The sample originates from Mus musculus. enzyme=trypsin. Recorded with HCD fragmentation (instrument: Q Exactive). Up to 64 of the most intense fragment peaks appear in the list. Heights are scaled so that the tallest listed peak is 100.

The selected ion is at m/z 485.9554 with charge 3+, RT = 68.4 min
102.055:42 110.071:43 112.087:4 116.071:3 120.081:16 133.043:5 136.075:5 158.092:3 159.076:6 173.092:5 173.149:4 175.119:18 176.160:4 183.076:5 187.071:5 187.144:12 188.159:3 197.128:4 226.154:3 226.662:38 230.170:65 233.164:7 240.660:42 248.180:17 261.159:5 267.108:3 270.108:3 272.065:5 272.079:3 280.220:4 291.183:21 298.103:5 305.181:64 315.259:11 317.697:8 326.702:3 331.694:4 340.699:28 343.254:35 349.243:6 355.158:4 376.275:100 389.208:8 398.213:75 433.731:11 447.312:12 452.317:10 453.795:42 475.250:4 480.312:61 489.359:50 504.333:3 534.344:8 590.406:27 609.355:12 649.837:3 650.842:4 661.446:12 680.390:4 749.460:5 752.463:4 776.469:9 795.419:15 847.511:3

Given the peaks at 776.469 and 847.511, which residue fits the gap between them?
For a gap of 71.042, the match is alanine (A), with residue mass 71.037.

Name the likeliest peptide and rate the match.
[+229.1629]-LHEADATLK[+229.1629] (prob. 0.99)

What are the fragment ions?
immonium E = 102.055; immonium H = 110.071; internal AD-CO = 159.076; internal AT = 173.092; internal AD = 187.071; intact tag = 230.170; b(2)^2 = 240.660; internal HE = 267.108; b(3)^2 = 305.181; a(1) = 315.259; b(4)-H2O^2 = 331.694; b(4)^2 = 340.699; b(1) = 343.254; y(1) = 376.275; b(5)-H2O^2 = 389.208; b(5)^2 = 398.213; b(6)^2 = 433.731; a(2) = 452.317; b(7)-H2O^2 = 475.250; b(2) = 480.312; y(2) = 489.359; y(3) = 590.406; b(3) = 609.355; y(4) = 661.446; b(4) = 680.390; y(5) = 776.469; b(5) = 795.419; y(6) = 847.511

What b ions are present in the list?
b1, b2, b3, b4, b5 and b6.

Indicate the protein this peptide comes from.
Golgin subfamily A member 5 (Golga5, Q9QYE6), residues 352 to 360.

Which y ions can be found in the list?
y1, y2, y3, y4, y5 and y6.